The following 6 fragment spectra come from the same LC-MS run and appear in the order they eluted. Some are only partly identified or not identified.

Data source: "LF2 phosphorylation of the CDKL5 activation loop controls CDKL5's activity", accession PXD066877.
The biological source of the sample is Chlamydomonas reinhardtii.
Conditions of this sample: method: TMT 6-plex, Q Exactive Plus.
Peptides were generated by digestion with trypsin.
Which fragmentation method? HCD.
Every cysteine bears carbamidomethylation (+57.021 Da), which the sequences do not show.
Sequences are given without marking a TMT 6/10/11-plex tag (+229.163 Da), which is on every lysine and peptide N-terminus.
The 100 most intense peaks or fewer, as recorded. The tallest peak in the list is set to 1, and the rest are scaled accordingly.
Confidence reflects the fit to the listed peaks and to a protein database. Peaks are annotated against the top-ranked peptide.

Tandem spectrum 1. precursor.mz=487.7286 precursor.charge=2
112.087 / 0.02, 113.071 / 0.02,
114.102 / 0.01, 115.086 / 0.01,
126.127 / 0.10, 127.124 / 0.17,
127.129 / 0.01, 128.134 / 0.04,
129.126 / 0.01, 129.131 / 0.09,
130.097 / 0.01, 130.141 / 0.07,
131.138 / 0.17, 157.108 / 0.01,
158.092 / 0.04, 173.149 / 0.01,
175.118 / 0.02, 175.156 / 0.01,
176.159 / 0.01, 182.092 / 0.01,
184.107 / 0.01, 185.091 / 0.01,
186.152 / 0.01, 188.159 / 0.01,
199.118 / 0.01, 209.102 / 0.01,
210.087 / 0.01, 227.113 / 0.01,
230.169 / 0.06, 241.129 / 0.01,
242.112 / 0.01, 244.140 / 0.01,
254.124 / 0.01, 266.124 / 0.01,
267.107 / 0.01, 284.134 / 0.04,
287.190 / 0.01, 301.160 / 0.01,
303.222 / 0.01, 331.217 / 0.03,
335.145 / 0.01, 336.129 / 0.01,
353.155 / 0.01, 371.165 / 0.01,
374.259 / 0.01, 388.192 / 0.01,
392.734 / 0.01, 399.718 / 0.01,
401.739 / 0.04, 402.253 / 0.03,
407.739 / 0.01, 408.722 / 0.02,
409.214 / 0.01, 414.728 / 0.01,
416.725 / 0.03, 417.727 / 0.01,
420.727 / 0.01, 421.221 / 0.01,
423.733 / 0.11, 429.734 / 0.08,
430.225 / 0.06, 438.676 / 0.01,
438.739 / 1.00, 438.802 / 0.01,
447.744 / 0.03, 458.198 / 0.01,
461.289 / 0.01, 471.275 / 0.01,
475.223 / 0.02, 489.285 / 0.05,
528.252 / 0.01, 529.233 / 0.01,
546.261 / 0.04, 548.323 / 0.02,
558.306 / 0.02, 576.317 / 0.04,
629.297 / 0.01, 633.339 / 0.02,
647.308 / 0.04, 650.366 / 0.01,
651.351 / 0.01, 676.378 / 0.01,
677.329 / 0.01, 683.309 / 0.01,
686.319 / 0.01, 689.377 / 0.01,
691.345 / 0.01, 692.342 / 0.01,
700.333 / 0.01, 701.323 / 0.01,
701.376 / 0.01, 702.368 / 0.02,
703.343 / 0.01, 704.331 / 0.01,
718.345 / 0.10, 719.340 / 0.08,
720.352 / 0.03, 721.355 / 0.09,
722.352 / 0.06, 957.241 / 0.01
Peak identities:
mz,ion
175.118,y1 +R
331.217,b1 +T
402.253,b2 +A
576.317,b4 +SS
633.339,b5 +G
157.108,y1-H2O
158.092,y1-NH3
244.140,y2-H3PO4
301.160,y3-H3PO4
388.192,y4-H3PO4
475.223,y5-H3PO4
546.261,y6-H3PO4
471.275,b3-H2O
558.306,b4-H2O
303.222,a1
374.259,a2
461.289,a3
548.323,a4
438.739,precursor-H3PO4²⁺
112.087,immonium R-NH3
230.169,cleaved tag
126.127,tag reporter
127.124,tag reporter
127.129,tag reporter
128.134,tag reporter
129.126,tag reporter
129.131,tag reporter
130.141,tag reporter
131.138,tag reporter
Best candidate: TASSGS[Phospho]R
Estimated probability: 75%
Close rivals: other (prob. 25%)

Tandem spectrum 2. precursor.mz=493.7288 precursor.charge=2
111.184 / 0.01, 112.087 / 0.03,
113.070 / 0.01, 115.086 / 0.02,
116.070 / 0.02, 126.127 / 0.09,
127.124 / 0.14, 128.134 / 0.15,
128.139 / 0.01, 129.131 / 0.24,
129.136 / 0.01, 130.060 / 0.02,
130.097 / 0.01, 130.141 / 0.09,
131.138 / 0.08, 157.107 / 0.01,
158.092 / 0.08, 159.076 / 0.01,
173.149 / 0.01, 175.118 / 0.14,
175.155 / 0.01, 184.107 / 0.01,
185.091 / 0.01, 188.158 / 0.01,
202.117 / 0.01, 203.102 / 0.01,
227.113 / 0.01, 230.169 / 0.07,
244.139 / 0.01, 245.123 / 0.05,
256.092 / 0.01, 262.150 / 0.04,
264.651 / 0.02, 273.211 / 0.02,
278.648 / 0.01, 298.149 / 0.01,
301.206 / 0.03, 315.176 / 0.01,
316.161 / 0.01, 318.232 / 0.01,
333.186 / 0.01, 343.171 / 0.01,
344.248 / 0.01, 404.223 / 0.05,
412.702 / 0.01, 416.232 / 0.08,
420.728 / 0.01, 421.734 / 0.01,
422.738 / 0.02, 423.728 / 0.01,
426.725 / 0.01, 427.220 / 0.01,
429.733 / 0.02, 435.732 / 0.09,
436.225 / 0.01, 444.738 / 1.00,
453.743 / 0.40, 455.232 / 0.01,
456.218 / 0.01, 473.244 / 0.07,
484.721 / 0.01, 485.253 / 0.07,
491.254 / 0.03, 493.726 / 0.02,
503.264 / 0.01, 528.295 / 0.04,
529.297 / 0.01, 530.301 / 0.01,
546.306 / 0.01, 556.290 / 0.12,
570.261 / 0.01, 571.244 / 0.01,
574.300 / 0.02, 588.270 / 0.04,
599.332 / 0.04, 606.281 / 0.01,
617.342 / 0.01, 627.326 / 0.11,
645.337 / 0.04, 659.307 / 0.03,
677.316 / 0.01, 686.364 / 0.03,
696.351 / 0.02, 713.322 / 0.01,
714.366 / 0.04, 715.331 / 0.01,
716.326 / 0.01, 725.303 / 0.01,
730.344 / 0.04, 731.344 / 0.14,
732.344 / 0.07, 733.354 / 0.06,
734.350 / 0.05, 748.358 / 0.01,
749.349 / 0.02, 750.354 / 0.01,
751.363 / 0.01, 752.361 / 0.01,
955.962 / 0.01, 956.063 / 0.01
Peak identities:
mz,ion
175.118,y1 +R
262.150,y2 +S
333.186,y3 +A
404.223,y4 +A
301.206,b1 +A
416.232,b2 +D
725.303,b5 +S[Phospho]AA
157.107,y1-H2O
158.092,y1-NH3
244.139,y2-H2O
245.123,y2-NH3
315.176,y3-H2O
316.161,y3-NH3
473.244,y5-H3PO4
588.270,y6-H3PO4
485.253,b3-H3PO4
556.290,b4-H3PO4
627.326,b5-H3PO4
273.211,a1
444.738,precursor-H3PO4²⁺
484.721,precursor-H2O²⁺
493.726,precursor²⁺
159.076,int AS
112.087,immonium R-NH3
230.169,cleaved tag
126.127,tag reporter
127.124,tag reporter
128.134,tag reporter
128.139,tag reporter
129.131,tag reporter
129.136,tag reporter
130.141,tag reporter
131.138,tag reporter
Best candidate: ADS[Phospho]AASR
Estimated probability: 98%
Close rivals: none

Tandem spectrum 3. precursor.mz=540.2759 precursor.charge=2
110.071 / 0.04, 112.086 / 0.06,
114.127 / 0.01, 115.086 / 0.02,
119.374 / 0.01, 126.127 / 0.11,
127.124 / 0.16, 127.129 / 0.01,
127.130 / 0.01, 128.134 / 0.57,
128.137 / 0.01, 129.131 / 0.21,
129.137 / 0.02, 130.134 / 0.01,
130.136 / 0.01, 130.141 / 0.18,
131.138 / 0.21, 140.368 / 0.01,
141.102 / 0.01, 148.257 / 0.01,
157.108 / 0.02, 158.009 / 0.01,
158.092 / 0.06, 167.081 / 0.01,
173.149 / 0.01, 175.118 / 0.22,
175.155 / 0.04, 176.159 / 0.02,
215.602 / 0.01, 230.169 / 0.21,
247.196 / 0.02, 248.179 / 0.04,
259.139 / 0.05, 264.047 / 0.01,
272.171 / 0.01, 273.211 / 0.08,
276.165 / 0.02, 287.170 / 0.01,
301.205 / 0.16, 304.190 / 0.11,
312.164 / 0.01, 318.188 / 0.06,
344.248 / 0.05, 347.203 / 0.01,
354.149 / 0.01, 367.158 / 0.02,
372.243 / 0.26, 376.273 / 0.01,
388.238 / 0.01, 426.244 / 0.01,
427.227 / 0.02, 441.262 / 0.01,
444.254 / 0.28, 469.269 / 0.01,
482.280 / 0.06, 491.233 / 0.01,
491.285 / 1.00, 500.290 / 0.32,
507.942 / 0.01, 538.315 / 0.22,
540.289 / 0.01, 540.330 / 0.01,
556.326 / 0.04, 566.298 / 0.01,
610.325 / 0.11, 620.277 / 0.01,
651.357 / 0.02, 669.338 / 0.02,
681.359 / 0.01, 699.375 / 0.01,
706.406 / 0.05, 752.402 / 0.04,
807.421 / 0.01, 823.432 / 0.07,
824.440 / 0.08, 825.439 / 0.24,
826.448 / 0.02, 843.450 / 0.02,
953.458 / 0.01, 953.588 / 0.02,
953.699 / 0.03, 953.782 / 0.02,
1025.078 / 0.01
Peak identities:
mz,ion
175.118,y1 +R
276.165,y2 +T
347.203,y3 +A
444.254,y4 +P
301.205,b1 +A
372.243,b2 +A
157.108,y1-H2O
158.092,y1-NH3
259.139,y2-NH3
426.244,y4-H2O
427.227,y4-NH3
610.325,y6-H3PO4
681.359,y7-H3PO4
538.315,b4-H3PO4
706.406,b6-H3PO4
273.211,a1
344.248,a2
491.285,precursor-H3PO4²⁺
112.086,immonium R-NH3
230.169,cleaved tag
126.127,tag reporter
127.124,tag reporter
127.129,tag reporter
127.130,tag reporter
128.134,tag reporter
128.137,tag reporter
129.131,tag reporter
129.137,tag reporter
130.134,tag reporter
130.136,tag reporter
130.141,tag reporter
131.138,tag reporter
Best candidate: AAPS[Phospho]PATR
Estimated probability: 95%
Close rivals: none

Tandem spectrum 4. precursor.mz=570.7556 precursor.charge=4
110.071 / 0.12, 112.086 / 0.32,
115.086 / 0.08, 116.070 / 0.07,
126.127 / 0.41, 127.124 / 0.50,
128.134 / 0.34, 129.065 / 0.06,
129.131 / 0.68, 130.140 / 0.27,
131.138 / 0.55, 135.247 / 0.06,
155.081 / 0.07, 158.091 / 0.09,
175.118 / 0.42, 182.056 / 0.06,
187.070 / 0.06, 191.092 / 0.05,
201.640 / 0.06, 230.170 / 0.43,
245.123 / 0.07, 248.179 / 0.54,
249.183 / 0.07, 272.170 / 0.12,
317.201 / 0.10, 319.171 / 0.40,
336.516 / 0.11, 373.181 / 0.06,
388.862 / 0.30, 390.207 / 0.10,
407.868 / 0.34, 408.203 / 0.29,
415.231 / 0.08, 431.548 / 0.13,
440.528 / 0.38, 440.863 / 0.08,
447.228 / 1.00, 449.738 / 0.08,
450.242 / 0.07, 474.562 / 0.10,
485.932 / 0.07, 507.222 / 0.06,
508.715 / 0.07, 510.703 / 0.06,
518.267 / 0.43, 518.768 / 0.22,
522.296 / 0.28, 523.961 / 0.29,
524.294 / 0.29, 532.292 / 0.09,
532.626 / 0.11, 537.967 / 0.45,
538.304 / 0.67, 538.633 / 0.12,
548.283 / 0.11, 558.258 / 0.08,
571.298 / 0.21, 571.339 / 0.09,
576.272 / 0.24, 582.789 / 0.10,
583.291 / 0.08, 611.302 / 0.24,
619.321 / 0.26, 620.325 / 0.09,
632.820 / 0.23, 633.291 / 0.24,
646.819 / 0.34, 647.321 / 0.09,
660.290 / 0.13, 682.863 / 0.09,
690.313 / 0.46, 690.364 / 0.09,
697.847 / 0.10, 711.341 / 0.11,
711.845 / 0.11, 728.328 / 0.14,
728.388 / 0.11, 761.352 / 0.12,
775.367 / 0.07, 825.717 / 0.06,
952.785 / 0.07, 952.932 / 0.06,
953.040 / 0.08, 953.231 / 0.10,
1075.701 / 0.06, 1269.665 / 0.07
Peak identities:
mz,ion
175.118,y1 +R
319.171,y3 +GS
390.207,y4 +A
447.228,y5 +G
576.272,y6 +E
633.291,y7 +G
690.313,y8 +G
761.352,y9 +A
317.201,b1 +S
415.231,b5²⁺
660.290,b9²⁺
440.528,b9³⁺
507.222,b11³⁺ +AE
158.091,y1-NH3
245.123,y2-NH3
373.181,y4-NH3
558.258,y6-H2O
449.738,b6-H3PO4²⁺
518.267,b7-H3PO4²⁺
582.789,b8-H3PO4²⁺
611.302,b9-H3PO4²⁺
646.819,b10-H3PO4²⁺
711.341,b11-H3PO4²⁺
775.367,b13-H3PO4²⁺
129.065,int GA
187.070,int EG
110.071,immonium H
112.086,immonium R-NH3
230.170,cleaved tag
126.127,tag reporter
127.124,tag reporter
128.134,tag reporter
129.131,tag reporter
130.140,tag reporter
131.138,tag reporter
440.863,b9³⁺ iso1
450.242,b6-H3PO4²⁺ iso1
518.768,b7-H3PO4²⁺ iso1
583.291,b8-H3PO4²⁺ iso1
647.321,b10-H3PO4²⁺ iso1
711.845,b11-H3PO4²⁺ iso1
Best candidate: SPMRQS[Phospho]HEGAEAGGEGAGSR
Estimated probability: 95%
Close rivals: S[Phospho]PMRQSHEGAEAGGEGAGSR (prob. 5%)
Same sequence; the site is what is uncertain.

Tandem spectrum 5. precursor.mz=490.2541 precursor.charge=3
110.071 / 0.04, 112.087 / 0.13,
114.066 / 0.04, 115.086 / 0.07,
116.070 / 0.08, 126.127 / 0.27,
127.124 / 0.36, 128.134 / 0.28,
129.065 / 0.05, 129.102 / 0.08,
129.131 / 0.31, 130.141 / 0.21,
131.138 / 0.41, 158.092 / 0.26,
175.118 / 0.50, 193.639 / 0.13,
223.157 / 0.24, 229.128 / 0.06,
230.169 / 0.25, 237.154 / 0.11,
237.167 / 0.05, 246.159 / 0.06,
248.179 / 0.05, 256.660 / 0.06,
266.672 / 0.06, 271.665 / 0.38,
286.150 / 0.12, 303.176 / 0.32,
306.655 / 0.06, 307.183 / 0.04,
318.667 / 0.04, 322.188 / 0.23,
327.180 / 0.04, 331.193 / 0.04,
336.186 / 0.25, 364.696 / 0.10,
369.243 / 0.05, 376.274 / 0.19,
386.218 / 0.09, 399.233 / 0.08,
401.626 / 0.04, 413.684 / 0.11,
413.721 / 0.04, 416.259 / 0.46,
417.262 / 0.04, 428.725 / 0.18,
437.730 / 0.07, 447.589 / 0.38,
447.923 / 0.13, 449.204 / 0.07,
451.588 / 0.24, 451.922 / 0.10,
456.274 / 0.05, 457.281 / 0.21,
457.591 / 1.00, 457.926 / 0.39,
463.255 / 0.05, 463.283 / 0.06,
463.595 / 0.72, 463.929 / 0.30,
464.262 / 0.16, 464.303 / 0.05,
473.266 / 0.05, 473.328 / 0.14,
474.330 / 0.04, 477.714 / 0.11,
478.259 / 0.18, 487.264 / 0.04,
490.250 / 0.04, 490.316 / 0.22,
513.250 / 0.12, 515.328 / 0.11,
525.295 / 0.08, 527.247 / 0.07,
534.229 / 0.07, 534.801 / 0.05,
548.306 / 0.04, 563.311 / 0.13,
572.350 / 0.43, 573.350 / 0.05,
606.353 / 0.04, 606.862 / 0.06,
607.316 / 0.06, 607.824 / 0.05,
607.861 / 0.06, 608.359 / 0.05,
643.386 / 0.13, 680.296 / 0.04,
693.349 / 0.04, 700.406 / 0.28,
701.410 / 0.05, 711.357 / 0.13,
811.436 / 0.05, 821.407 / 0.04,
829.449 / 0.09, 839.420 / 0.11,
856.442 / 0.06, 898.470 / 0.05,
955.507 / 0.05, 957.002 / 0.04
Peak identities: none
Best candidate: unknown

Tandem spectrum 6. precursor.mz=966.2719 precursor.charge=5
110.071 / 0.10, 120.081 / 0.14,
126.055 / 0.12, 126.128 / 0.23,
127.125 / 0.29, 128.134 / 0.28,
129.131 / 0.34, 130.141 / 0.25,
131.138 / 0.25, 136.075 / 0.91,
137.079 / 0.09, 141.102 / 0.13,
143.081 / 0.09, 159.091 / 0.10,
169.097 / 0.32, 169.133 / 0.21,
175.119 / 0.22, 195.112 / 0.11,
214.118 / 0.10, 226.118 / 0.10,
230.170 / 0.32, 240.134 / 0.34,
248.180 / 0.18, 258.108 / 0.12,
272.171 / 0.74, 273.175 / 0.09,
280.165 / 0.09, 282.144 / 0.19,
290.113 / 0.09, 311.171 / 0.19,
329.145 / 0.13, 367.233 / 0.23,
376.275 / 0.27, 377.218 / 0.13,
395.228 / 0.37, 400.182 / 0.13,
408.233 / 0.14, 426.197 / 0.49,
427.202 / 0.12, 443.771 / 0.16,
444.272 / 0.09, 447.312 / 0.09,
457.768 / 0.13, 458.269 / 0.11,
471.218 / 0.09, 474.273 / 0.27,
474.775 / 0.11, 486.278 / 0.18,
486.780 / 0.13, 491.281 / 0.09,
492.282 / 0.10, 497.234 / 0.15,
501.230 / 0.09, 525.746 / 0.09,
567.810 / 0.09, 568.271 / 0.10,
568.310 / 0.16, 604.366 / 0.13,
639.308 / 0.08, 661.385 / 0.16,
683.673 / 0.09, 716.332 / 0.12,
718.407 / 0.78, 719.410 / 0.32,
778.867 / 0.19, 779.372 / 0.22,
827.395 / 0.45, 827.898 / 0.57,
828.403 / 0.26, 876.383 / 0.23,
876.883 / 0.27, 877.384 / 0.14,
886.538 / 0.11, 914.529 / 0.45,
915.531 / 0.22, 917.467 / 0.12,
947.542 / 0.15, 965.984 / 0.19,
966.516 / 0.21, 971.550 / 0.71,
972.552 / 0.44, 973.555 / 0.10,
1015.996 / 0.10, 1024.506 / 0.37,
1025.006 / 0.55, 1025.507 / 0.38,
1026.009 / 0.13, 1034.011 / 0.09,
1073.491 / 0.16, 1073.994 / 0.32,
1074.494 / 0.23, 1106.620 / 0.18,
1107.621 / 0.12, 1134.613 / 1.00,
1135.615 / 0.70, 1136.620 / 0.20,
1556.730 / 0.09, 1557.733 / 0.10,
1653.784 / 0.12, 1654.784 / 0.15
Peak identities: none
Best candidate: no peptide assigned